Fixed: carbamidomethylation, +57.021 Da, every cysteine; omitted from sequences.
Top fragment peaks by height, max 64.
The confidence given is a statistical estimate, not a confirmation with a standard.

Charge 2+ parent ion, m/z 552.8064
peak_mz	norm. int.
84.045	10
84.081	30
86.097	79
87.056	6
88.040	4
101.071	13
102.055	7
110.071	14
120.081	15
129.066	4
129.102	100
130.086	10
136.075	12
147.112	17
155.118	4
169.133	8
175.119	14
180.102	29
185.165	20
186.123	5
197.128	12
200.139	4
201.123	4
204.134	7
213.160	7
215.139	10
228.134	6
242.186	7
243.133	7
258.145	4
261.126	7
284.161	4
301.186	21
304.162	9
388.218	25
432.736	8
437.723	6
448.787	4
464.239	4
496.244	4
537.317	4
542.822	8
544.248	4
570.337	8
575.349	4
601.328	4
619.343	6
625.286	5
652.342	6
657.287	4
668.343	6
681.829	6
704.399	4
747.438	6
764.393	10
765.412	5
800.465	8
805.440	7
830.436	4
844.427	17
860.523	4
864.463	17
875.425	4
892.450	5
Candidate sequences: {"VLQYNVPSGK": "near certain"}
Modified residues: none | Precursor error: +0.7 ppm | Explained intensity: 53% | Precursor neutral mass: 1103.598 Da
Ions assigned: 129.102 (y1-H2O) | 86.097 (imm(L/I)) | 84.081 (imm(K-NH3)) | 388.218 (y4) | 185.165 (a2) | 147.112 (y1) | 101.071 (imm(Q)) | 136.075 (imm(Y)) | 764.393 (y7) | 130.086 (y1-NH3) | 84.045 (imm(Q-NH3)) | 213.160 (b2) | 204.134 (y2) | 87.056 (imm(N)) | 437.723 (y8-H2O^2) | 892.450 (y8) | 186.123 (y2-H2O) | 601.328 (y6) | 875.425 (y8-NH3) | 284.161 (int(VPS))

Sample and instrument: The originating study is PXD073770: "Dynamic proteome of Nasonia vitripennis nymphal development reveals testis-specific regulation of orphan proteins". Organism(s): Nasonia vitripennis. The protein sample was treated with trypsin for digestion. Which instrument? Q Exactive HF.